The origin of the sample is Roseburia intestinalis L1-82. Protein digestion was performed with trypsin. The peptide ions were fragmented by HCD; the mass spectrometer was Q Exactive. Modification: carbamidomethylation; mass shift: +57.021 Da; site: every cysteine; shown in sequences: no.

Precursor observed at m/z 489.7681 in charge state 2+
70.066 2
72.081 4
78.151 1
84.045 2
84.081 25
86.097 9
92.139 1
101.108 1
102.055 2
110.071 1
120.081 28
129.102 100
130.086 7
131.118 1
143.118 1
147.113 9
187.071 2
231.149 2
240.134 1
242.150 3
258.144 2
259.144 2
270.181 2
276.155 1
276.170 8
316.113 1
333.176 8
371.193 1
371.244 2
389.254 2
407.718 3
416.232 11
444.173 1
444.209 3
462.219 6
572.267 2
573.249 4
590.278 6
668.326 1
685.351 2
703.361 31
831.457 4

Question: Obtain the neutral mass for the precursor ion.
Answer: Applying (m/z − 1.00728) × 2 yields 977.522 Da.

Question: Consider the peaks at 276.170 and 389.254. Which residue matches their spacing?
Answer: It works out to 113.084, which fits leucine or isoleucine (L/I) (residue mass 113.084).

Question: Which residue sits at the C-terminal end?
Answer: K (lysine).

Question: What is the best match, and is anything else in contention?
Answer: FKLQEGEK
Probability: 0.99

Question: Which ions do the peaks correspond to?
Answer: y1-H2O at 129.102; y6 at 703.361; imm F at 120.081; imm K-NH3 at 84.081; y7²⁺ at 416.232; y1 at 147.113; imm L/I at 86.097; b2 at 276.170; y3 at 333.176; y1-NH3 at 130.086; y4 at 462.219; y5 at 590.278; y7 at 831.457; y5-NH3 at 573.249; y7-NH3²⁺ at 407.718; y4-H2O at 444.209; internal-LQ at 242.150; b3 at 389.254; y5-H2O at 572.267; y6-H2O at 685.351; imm E at 102.055; b2-NH3 at 259.144; internal-EG at 187.071; imm E-H2O at 84.045; b3-H2O at 371.244; y2-H2O at 258.144; imm K at 101.108; internal-EGE at 316.113; internal-LQE at 371.193; y2 at 276.155; internal-QEGE at 444.173

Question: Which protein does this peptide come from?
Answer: Reverse rubrerythrin-1 (rbr3A, C7GAM0), residues 32 to 39.

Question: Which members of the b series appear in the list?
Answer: b2 and b3.